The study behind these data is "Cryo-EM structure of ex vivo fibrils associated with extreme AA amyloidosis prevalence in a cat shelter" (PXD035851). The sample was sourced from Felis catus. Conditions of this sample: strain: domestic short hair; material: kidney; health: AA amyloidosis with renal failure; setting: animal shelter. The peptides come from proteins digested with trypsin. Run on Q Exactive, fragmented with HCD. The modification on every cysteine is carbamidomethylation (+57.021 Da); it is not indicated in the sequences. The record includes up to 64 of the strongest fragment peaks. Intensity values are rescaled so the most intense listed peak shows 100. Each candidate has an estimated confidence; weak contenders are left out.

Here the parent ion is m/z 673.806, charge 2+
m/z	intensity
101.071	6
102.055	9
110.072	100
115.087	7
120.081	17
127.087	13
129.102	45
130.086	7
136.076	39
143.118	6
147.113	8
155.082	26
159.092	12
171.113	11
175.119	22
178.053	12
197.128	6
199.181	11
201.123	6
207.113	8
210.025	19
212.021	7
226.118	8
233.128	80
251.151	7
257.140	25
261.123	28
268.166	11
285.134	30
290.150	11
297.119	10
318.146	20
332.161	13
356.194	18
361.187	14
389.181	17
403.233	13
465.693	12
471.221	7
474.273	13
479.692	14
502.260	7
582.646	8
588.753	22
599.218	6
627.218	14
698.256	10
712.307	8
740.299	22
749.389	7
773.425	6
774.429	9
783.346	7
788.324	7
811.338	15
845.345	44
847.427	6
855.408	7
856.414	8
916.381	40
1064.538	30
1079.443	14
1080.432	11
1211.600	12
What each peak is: y(3)+ 356.194; y(4)+ 471.221; y(7)+ 788.324; y(8)+ 845.345; y(9)+ 916.381; y(10)+ 1079.443; y(11)++ 588.753; b(2)+ 171.113; b(3)+ 268.166; b(5)+ 502.260; y(2)-H2O+ 201.123; a(2)+ 143.118; a(5)+ 474.273; internal GPY 318.146; internal PYA 332.161; internal GPYA 389.181; imm E 102.055; imm H 110.072; imm Y 136.076
Top hit: LGPYAGGMEDHLS (confidence 99%)
Intensity explained: 38%
Backbone bonds with an ion: 7 of 12
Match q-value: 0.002
Protein: Apolipoprotein A-IV (APOA4, M3W955)
Organism: Felis catus
Neutral mass: 1345.597 Da
Peptide ends: one end was not made by the enzyme
Residues whose order the peaks leave open: L1-G2, G7-E9, H11-S13